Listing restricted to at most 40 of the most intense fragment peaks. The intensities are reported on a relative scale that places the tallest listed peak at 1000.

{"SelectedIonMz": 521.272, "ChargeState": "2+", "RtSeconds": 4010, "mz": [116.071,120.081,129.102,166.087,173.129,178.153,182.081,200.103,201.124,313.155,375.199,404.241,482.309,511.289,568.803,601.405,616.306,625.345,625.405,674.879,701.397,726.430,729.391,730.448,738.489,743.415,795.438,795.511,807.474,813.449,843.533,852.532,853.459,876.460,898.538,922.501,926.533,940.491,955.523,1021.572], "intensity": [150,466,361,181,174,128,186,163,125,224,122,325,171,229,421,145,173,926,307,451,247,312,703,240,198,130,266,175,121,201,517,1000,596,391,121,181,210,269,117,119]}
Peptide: TSDGRVIFF (99%)
Modifications: none
Elemental formula: C48H72N12O14
Calculated mass: 1040.5291 Da
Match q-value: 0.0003
Precursor neutral mass: 1040.529 Da
Peak assignments: {"b7": 729.391, "y7": 853.459, "imm. F": 120.081, "b8": 876.460, "y8": 940.491, "a7": 701.397, "y2": 313.155, "y1": 166.087, "b6": 616.306}

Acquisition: The sample originates from Homo sapiens. Sample details: strain: HCT116; material: colon cancer cells. No digest: the peptides were measured without adding a protease. The mass spectrometer was Orbitrap Fusion Lumos.